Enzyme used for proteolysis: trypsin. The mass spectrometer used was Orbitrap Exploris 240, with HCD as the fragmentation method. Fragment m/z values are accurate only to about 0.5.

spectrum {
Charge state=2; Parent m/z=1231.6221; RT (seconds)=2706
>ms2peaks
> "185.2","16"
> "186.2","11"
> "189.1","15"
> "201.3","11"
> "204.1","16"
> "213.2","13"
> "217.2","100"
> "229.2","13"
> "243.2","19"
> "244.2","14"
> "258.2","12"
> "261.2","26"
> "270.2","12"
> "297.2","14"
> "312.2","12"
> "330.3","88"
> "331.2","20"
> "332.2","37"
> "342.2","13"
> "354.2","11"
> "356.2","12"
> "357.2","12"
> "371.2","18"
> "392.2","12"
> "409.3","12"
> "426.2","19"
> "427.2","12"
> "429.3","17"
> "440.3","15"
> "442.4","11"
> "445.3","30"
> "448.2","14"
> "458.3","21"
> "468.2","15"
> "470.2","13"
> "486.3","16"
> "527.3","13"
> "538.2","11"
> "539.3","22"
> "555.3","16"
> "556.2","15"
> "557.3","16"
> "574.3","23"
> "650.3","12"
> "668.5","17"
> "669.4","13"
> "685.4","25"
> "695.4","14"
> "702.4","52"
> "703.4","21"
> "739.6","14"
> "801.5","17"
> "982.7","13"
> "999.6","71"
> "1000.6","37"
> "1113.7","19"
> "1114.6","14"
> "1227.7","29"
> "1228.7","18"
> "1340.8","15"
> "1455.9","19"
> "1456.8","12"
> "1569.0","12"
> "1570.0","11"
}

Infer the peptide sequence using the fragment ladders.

Precursor (2+) at m/z 1231.6221: neutral mass 2461.230 Da.

Reading the y ions from the C-terminus, with water plus a proton (19.018) as the start:
y2 261.2: +242.2 = a gap that fits E + L/I, or K/Q + N (order open)
y3 332.2: +71.0 = A
y4 445.3: +113.1 = L/I
y5 574.3: +129.0 = E
y6 702.4: +128.1 = K/Q
y7 801.5: +99.1 = V
y9 999.6: +198.1 = a gap that fits P + T, or V + V (order open)
y10 1113.7: +114.1 = N
y11 1227.7: +114.0 = N
y12 1340.8: +113.1 = L/I
y13 1455.9: +115.1 = D
y14 1569.0: +113.1 = L/I
Mass difference, last y ion to MH+: 893.2 = a gap that this step does not resolve

The b series goes from the N-terminus, and its starting value is a proton (1.007):
b2 217.2: +216.2 = a gap that fits C + L/I, or D + T, or E + S (order open)
b3 330.3: +113.1 = L/I
b4 429.3: +99.0 = V
b5 486.3: +57.0 = G
b6 557.3: +71.0 = A

Between the cleavages of b 557.3 and y 1569.0, by the precursor mass: 336.9 = a gap that this step does not resolve

Reading, N- to C-terminus: [gap 216.2]LVGA[gap 336.9]LDLNN[gap 198.1]V(K/Q)ELA[gap 242.2] (unresolved stretches are given as masses). Mass does not tell L from I, so L stands for either.

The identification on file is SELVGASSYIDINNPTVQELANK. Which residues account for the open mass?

- SE: calculated 216.075, observed 216.2
- SSY: calculated 337.127, observed 336.9
- PT: calculated 198.100, observed 198.1
- NK: calculated 242.138, observed 242.2
Peptide mass: 2461.234 Da (calculated).

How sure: very strong
Assigned peaks:
mz,ion
189.1,a2
217.2,b2
243.2,y2-H2O
261.2,y2
312.2,b3-H2O
330.3,b3
332.2,y3
429.3,b4
445.3,y4
458.3,a5
468.2,b5-H2O
486.3,b5
539.3,b6-H2O
557.3,b6
574.3,y5
685.4,y6-NH3
702.4,y6
801.5,y7
982.7,y9-NH3
999.6,y9
1000.6,y9 13C
1113.7,y10
1114.6,y10 13C
1227.7,y11
1228.7,y11 13C
1340.8,y12
1455.9,y13
1456.8,y13 13C
1569.0,y14
1570.0,y14 13C